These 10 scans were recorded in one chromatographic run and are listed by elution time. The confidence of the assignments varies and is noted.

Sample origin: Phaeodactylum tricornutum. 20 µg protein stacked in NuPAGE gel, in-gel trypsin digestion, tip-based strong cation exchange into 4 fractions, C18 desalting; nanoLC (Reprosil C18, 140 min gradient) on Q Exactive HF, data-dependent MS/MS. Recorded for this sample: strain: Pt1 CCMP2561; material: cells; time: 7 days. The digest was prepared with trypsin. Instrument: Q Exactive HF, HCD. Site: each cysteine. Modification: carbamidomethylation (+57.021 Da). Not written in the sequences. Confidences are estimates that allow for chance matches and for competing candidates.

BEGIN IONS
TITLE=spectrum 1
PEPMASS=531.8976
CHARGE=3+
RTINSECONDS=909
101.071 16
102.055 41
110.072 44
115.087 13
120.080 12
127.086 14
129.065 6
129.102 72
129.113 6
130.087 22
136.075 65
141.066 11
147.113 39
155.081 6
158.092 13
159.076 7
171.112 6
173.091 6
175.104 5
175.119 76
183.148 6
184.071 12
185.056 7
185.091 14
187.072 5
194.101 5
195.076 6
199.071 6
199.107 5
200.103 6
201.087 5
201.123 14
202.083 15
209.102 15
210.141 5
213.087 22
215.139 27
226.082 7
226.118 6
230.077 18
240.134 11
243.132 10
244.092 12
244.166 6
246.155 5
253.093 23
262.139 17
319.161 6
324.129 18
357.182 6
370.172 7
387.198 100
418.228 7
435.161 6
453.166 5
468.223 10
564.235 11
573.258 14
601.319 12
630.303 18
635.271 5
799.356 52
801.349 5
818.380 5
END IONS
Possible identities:
1) NDLEAHDPEADPDR: 0.75
Annotated peaks: 175.119: y1, 387.198: y3, 194.101: y3 2+, 573.258: y5, 799.356: y7, 230.077: b2, 158.092: y1-NH3, 370.172: y3-NH3, 202.083: a2, 324.129: internal AHD, 102.055: imm. E, 110.072: imm. H, 129.113: imm. R

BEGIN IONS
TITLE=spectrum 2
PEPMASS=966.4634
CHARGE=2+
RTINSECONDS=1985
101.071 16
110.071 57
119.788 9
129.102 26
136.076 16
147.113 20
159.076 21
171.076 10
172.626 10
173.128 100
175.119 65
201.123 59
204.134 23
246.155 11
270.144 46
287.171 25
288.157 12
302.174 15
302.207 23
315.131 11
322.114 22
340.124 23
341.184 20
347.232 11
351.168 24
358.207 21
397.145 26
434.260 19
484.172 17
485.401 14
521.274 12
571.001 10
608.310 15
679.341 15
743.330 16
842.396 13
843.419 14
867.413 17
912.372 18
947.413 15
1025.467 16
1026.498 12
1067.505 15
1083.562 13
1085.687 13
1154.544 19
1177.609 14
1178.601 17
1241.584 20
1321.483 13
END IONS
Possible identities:
1) TVSASSSASSSIM[+15.9949]NTASSIK: 0.90
Annotated peaks: 147.113: y1, 347.232: y3, 434.260: y4, 867.413: y8, 1241.584: y12, 201.123: b2, 288.157: b3, 129.102: y1-H2O, 1177.609: y12-CH4SO, 270.144: b3-H2O, 341.184: b4-H2O, 173.128: a2

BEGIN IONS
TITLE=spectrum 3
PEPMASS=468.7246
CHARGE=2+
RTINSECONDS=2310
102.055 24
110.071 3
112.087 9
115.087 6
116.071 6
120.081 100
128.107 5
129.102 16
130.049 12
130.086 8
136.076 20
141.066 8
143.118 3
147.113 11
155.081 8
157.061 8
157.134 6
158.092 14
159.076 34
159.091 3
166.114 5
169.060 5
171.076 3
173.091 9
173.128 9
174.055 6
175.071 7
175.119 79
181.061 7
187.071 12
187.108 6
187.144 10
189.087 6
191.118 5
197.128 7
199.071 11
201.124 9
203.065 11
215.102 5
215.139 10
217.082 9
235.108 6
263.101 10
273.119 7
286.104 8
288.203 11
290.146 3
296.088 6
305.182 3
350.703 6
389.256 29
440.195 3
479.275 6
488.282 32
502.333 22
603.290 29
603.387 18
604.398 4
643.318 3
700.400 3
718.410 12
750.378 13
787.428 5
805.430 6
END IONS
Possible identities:
1) DAFDVVDR: 0.45
Annotated peaks: 175.119: y1, 290.146: y2, 488.282: y4, 750.378: y6, 187.071: b2, 158.092: y1-NH3, 273.119: y2-NH3, 169.060: b2-H2O, 159.076: a2, 112.087: imm. R-NH3, 120.081: imm. F

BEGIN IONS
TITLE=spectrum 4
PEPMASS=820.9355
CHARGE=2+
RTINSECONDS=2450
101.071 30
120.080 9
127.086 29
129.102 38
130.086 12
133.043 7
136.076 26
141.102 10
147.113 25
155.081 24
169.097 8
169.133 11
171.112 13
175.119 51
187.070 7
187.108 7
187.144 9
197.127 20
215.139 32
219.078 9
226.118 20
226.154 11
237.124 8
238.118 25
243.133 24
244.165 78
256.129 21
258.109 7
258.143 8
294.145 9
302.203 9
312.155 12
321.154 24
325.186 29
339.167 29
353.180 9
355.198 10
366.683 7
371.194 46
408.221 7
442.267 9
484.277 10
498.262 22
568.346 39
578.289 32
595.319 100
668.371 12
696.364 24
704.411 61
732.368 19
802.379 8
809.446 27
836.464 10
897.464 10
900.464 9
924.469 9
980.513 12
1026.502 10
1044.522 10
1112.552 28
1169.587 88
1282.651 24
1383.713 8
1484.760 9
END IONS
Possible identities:
1) IEQLLM[+15.9949]NNTPVQPK: 0.98
Annotated peaks: 147.113: y1, 244.165: y2, 568.346: y5, 1044.522: y9, 243.133: b2, 371.194: b3, 484.277: b4, 129.102: y1-H2O, 130.086: y1-NH3, 226.154: y2-H2O, 355.198: y3-NH3, 980.513: y9-CH4SO, 1026.502: y9-H2O, 353.180: b3-H2O, 215.139: a2, 325.186: internal PVQ, 101.071: imm. Q

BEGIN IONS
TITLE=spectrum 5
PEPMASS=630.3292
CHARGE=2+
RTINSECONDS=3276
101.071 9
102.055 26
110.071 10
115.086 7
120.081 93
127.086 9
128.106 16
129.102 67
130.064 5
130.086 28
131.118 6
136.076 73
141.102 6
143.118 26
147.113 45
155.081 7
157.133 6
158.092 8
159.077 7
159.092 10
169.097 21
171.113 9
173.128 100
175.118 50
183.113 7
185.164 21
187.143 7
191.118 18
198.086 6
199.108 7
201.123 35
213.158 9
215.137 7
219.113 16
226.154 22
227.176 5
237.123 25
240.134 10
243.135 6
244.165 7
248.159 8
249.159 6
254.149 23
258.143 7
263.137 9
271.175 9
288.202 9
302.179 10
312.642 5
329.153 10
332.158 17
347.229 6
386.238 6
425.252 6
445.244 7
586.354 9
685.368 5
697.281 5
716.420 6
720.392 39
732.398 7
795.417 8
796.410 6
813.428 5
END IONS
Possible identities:
1) SLTYTEFAVTK: 0.55
Annotated peaks: 147.113: y1, 248.159: y2, 347.229: y3, 795.417: y7, 201.123: b2, 129.102: y1-H2O, 130.086: y1-NH3, 183.113: b2-H2O, 173.128: a2, 102.055: imm. E, 120.081: imm. F, 136.076: imm. Y

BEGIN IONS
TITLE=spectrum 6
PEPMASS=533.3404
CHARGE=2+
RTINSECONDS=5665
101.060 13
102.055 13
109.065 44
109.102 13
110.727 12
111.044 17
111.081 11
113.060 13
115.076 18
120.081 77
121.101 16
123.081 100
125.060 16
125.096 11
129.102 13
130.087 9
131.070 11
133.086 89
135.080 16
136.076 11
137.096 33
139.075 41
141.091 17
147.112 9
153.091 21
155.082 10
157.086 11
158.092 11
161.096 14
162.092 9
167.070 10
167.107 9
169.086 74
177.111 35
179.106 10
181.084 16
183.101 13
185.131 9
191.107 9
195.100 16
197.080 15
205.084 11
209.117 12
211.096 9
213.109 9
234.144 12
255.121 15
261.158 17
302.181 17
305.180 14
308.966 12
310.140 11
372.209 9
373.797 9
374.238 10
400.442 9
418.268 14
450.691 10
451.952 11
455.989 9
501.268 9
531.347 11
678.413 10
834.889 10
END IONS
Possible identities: unidentified

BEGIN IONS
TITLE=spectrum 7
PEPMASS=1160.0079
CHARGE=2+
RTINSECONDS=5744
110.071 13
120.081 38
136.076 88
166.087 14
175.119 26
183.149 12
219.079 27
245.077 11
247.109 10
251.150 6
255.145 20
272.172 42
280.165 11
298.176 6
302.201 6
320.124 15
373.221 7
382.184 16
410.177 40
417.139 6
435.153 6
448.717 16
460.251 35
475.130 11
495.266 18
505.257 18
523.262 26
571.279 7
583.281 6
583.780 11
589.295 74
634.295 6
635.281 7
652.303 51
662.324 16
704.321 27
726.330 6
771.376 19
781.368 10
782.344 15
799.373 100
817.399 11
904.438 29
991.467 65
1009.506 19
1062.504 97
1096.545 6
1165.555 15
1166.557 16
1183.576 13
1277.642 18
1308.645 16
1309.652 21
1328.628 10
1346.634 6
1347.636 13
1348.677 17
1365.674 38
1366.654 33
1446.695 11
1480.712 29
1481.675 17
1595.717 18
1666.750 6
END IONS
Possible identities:
1) DGFDEDDIASSLNTIEFQM[+15.9949]R: 0.55
Annotated peaks: 175.119: y1, 726.330: y5, 320.124: b3, 435.153: b4, 1277.642: y11-CH4SO, 662.324: y11-H2O 2+, 1348.677: y12-CH4SO, 417.139: b4-H2O, 120.081: imm. F

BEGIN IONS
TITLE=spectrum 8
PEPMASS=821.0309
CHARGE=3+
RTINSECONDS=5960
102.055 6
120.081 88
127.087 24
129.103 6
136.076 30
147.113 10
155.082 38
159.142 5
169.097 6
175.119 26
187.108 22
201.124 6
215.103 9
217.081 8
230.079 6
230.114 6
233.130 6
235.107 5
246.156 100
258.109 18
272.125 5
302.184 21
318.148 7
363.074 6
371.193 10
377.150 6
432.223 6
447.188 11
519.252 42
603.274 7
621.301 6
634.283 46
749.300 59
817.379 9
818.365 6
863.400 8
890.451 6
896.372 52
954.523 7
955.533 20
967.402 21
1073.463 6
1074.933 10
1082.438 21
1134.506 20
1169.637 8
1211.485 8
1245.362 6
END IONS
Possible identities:
1) LNQYTGWCDVNLTSTGEM[+15.9949]EAR: 0.60
Annotated peaks: 175.119: y1, 246.156: y2, 896.372: y8, 519.252: b4, 863.400: b7, 603.274: b5-NH3, 102.055: imm. E, 136.076: imm. Y

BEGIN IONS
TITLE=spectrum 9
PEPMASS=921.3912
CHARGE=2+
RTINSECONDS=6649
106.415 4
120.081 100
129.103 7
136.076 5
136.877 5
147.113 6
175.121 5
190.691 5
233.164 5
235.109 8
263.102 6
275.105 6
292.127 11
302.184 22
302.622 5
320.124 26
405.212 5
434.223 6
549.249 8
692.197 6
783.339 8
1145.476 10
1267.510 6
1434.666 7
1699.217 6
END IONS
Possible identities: no confident match

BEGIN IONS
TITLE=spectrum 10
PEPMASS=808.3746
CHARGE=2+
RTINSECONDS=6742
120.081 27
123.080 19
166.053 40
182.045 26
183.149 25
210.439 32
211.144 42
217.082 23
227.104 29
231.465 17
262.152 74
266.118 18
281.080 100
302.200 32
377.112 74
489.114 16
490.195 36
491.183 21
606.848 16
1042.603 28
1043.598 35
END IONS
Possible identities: unassigned